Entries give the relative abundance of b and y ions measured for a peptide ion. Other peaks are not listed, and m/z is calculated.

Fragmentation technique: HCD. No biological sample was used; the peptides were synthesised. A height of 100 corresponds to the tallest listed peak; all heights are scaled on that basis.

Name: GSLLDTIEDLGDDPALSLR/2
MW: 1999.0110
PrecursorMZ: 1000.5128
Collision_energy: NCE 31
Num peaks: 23
145.06 1 b2
175.12 10 y1
258.14 22 b3
288.20 7 y2
371.23 11 b4
375.24 26 y3
486.26 8 b5
488.32 7 y4
559.36 1 y5
587.30 20 b6
656.41 100 y6
700.39 8 b7
771.44 23 y7
829.43 2 b8
886.46 14 y8
943.48 75 y9
1056.57 31 y10
1171.60 35 y11
1300.64 71 y12
1413.72 22 y13
1514.77 19 y14
1629.80 20 y15
1742.88 2 y16

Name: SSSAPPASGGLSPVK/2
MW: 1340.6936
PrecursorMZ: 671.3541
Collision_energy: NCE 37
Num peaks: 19
147.11 17 y1
175.07 14 b2
246.18 4 y2
262.10 9 b3
333.14 3 b4
343.23 27 y3
430.19 1 b5
430.27 19 y4
456.76 34 y10²⁺
505.29 87 y11²⁺
543.35 3 y5
600.37 5 y6
657.39 14 y7
744.43 29 y8
815.46 26 y9
912.51 80 y10
1009.57 100 y11
1080.60 3 y12
1167.64 2 y13

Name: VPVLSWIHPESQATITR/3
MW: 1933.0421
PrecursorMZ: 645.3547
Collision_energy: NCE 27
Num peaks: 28
175.12 7 y1
197.13 45 b2
296.20 11 b3
389.25 1 y3
409.28 5 b4
466.77 3 b8²⁺
490.30 2 y4
501.76 28 y9²⁺
561.34 2 y5
570.29 15 y10²⁺
579.82 1 b10²⁺
626.84 7 y11²⁺
682.39 1 b6
687.36 1 b12²⁺
689.39 2 y6
719.88 10 y12²⁺
763.39 60 y13²⁺
773.41 1 b14²⁺
776.43 9 y7
795.48 2 b7
819.93 100 y14²⁺
869.47 64 y15²⁺
905.47 3 y8
917.99 24 y16²⁺
932.54 5 b8
1002.52 34 y9
1139.58 10 y10
1252.66 2 y11

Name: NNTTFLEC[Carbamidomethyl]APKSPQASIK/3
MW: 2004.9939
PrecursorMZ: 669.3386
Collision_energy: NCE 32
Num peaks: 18
147.11 46 y1
229.09 69 b2
330.14 17 b3
347.23 6 y3
418.27 5 y4
478.28 19 y9²⁺
593.82 24 y11²⁺
643.38 27 y6
658.34 63 y12²⁺
714.88 82 y13²⁺
730.41 29 y7
788.41 100 y14²⁺
838.94 71 y15²⁺
889.46 50 y16²⁺
955.56 82 y9
1026.59 21 y10
1186.62 17 y11
1315.67 8 y12

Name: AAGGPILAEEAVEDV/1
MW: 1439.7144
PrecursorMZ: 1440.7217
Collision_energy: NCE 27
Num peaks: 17
257.12 3 b4
354.18 6 b5
461.22 4 y4
467.26 48 b6
580.35 93 b7
651.38 65 b8
780.43 50 b9
790.35 5 y7
861.38 6 y8
909.47 74 b10
974.47 7 y9
980.50 100 b11
1079.57 59 b12
1184.60 12 y11
1208.62 21 b13
1241.63 4 y12
1323.64 18 b14

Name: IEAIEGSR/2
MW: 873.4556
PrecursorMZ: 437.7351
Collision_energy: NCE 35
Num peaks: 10
175.12 8 y1
243.13 38 b2
262.15 1 y2
281.15 1 y5²⁺
314.17 13 b3
319.17 26 y3
448.22 28 y4
561.30 20 y5
632.34 100 y6
761.38 47 y7

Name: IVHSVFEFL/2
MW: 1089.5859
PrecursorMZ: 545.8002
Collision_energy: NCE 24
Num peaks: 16
132.10 40 y1
213.16 1 b2
279.17 53 y2
342.20 1 b6²⁺
350.22 3 b3
406.72 11 b7²⁺
408.21 2 y3
437.25 3 b4
480.25 21 b8²⁺
536.32 10 b5
555.28 2 y4
683.39 14 b6
812.43 100 b7
878.44 1 y7
959.50 55 b8
977.51 1 y8

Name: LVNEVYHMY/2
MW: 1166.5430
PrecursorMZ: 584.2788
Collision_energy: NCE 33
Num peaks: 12
182.08 51 y1
213.16 49 b2
313.12 9 y2
327.20 17 b3
450.18 89 y3
456.25 9 b4
613.24 49 y4
712.31 26 y5
841.35 16 y6
955.40 100 y7
986.48 11 b8
1054.47 16 y8

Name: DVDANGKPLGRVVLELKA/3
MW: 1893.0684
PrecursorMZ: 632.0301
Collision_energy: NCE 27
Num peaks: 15
215.10 30 b2
218.15 32 y2
330.13 33 b3
331.23 30 y3
401.17 10 b4
515.21 7 b5
597.88 27 y11²⁺
661.36 11 b13²⁺
661.93 7 y12²⁺
690.44 11 y13²⁺
717.91 8 b14²⁺
747.46 35 y14²⁺
782.43 100 b15²⁺
838.97 81 b16²⁺
840.49 62 y16²⁺

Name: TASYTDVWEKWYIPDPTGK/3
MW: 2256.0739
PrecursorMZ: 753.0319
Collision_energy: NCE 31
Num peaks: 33
147.11 2 y1
173.09 51 b2
204.13 13 y2
260.12 10 b3
305.18 5 y3
307.66 6 y6²⁺
364.20 1 y7²⁺
402.23 92 y4
517.26 6 y5
524.24 1 b5
602.82 3 y10²⁺
614.31 100 y6
639.26 2 b6
667.34 1 y11²⁺
727.40 23 y7
738.33 2 b7
760.38 6 y12²⁺
809.92 5 y13²⁺
867.43 7 y14²⁺
890.46 16 y8
917.95 13 y15²⁺
924.41 1 b8
999.49 7 y16²⁺
1043.00 27 y17²⁺
1053.45 2 b9
1076.54 15 y9
1078.52 5 y18²⁺
1181.55 1 b10
1204.64 7 y10
1333.68 5 y11
1367.63 2 b11
1519.76 4 y12
1530.69 1 b12

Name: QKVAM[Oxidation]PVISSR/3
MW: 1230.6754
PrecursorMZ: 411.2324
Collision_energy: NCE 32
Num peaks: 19
175.12 11 y1
231.64 1 y4²⁺
257.16 1 b2
262.15 4 y2
287.65 3 b5²⁺
329.70 4 y6²⁺
336.18 2 b6²⁺
349.18 28 y3
356.23 1 b3
403.22 1 y7²⁺
462.27 100 y4
529.29 1 b10²⁺
552.32 1 y10²⁺
561.34 11 y5
574.30 6 b5
658.39 35 y6
671.35 1 b6
770.42 1 b7
876.46 1 y8

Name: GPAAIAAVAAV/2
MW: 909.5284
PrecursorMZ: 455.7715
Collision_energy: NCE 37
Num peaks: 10
118.09 100 y1
155.08 23 b2
189.12 76 y2
226.12 37 b3
297.16 55 b4
410.24 25 b5
481.28 40 b6
552.31 90 b7
651.38 20 b8
685.42 6 y8

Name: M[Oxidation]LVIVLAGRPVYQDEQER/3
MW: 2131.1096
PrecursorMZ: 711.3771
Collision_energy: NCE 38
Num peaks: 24
175.12 43 y1
261.13 77 b2
304.16 4 y2
360.20 100 b3
432.22 18 y3
473.28 5 b4
561.26 56 y4
572.35 1 b5
582.27 6 y9²⁺
660.32 2 y10²⁺
676.29 6 y5
688.83 11 y11²⁺
724.35 18 y12²⁺
780.89 32 y13²⁺
804.35 5 y6
830.43 47 y14²⁺
886.97 64 y15²⁺
936.50 40 y16²⁺
967.41 11 y7
969.59 1 b9
993.04 4 y17²⁺
1066.48 3 y8
1163.53 42 y9
1571.86 1 b14

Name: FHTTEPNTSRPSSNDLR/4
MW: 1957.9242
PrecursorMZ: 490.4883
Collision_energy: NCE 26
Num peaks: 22
175.12 8 y1
285.13 37 b2
288.20 80 y2
357.17 5 b6²⁺
386.18 11 b3
403.23 12 y3
414.19 5 b7²⁺
448.56 86 y12³⁺
464.71 5 b8²⁺
472.75 4 y8²⁺
487.23 14 b4
516.27 77 y9²⁺
517.27 12 y4
566.79 100 y10²⁺
586.28 41 b10²⁺
604.30 4 y5
616.27 67 b5
623.81 66 y11²⁺
672.34 38 y12²⁺
713.33 4 b6
721.84 4 b13²⁺
827.37 9 b7